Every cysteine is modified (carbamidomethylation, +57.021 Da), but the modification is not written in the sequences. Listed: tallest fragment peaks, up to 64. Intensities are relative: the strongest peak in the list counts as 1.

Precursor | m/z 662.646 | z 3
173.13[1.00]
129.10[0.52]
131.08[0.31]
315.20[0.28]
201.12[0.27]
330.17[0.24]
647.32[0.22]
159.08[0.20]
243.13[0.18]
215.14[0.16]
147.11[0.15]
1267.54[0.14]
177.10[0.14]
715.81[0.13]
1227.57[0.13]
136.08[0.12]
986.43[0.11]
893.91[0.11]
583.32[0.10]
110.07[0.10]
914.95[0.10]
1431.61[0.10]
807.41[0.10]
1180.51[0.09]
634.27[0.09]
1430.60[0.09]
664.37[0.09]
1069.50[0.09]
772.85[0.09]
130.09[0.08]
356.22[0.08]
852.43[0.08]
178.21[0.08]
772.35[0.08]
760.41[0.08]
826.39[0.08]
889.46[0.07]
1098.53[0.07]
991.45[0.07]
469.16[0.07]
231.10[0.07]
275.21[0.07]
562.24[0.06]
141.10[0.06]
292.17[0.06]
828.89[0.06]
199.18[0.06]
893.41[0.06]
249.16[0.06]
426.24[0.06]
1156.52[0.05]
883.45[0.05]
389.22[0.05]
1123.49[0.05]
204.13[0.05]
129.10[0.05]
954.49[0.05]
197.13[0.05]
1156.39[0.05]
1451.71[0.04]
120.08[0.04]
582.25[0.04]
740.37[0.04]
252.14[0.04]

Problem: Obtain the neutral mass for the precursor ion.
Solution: Subtract 1.00728 from the m/z and multiply the result by 3: 1984.916 Da.

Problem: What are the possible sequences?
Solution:
- SIEIIYSGHCNNCYKK (confidence 0.99)

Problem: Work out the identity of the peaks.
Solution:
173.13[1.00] a2
129.10[0.52] y1-H2O
131.08[0.31] n/a
315.20[0.28] n/a
201.12[0.27] b2
330.17[0.24] b3
647.32[0.22] n/a
159.08[0.20] n/a
243.13[0.18] internal-IE
215.14[0.16] internal-IE-CO
147.11[0.15] y1
1267.54[0.14] y10
177.10[0.14] n/a
715.81[0.13] y11++
1227.57[0.13] n/a
136.08[0.12] Y immonium
986.43[0.11] y7
893.91[0.11] y14++ 13C
583.32[0.10] n/a
110.07[0.10] H immonium
914.95[0.10] n/a
1431.61[0.10] y11 13C
807.41[0.10] n/a
1180.51[0.09] y9
634.27[0.09] y10++
1430.60[0.09] y11
664.37[0.09] n/a
1069.50[0.09] n/a
772.85[0.09] y12++ 13C
130.09[0.08] y1-NH3
356.22[0.08] internal-IEI
852.43[0.08] n/a
178.21[0.08] n/a
772.35[0.08] y12++
760.41[0.08] n/a
826.39[0.08] y6
889.46[0.07] n/a
1098.53[0.07] n/a
991.45[0.07] n/a
469.16[0.07] internal-GHCN
231.10[0.07] n/a
275.21[0.07] y2
562.24[0.06] y8++
141.10[0.06] n/a
292.17[0.06] internal-YK
828.89[0.06] y13++
199.18[0.06] n/a
893.41[0.06] y14++
249.16[0.06] n/a
426.24[0.06] n/a
1156.52[0.05] n/a
883.45[0.05] n/a
389.22[0.05] n/a
1123.49[0.05] y8
204.13[0.05] n/a
129.10[0.05] n/a
954.49[0.05] n/a
197.13[0.05] n/a
1156.39[0.05] n/a
1451.71[0.04] n/a
120.08[0.04] n/a
582.25[0.04] y9-NH3++
740.37[0.04] n/a
252.14[0.04] n/a

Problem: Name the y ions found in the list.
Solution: y1, y2, y6, y7, y8, y9, y10, y11, y12, y13 and y14.

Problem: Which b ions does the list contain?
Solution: b2 and b3.